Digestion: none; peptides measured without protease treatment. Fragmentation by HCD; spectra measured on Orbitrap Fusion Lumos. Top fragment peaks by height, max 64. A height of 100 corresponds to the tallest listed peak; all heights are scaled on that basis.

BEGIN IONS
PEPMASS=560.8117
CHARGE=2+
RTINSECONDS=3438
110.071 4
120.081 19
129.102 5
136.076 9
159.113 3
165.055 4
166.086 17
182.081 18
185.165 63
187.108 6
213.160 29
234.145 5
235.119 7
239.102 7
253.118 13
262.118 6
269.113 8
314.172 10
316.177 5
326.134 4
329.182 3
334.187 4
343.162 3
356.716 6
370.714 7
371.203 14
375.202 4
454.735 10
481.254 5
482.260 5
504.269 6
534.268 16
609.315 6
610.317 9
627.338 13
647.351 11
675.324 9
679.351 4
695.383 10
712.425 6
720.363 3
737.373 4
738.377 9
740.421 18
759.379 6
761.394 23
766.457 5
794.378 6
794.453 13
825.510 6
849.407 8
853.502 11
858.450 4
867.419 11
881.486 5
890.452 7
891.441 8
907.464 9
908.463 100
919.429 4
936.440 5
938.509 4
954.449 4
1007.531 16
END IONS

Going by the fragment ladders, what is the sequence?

A precursor at m/z 560.8117 with charge 2+ means a neutral mass of 1119.609 Da.

The y ions, taken from the C-terminus, build up from water plus a proton (19.018):
y2 234.145: +215.127 = a gap that fits K + S (order open)
y3 371.203: +137.058 = H
y4 534.268: +163.065 = Y
y5 647.351: +113.083 = L/I
y6 761.394: +114.043 = N
y7 908.463: +147.069 = F
y8 1007.531: +99.068 = V
From the last y ion to the intact peptide (MH+): 113.09 = L/I

Sequence with mass gaps: LVFNLYH[gap 215.127]. L stands for leucine or isoleucine, which have the same mass.

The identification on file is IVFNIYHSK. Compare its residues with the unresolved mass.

215.127 Da is SK, whose residues add up to 215.127.
Total: 1119.608 Da calculated, 1119.609 Da from the precursor.

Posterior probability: 99%
Peak assignments: 110.07: immonium H, 120.08: immonium F, 129.10: y1-18, 136.08: immonium Y, 185.17: a2, 213.16: b2, 234.15: y2, 262.12: internal FN, 371.20: y3, 375.20: internal FNI, 454.74: y7^2, 504.27: y8^2, 534.27: y4, 647.35: y5, 761.39: y6, 890.45: y7-18, 891.44: y7-17, 908.46: y7, 1007.53: y8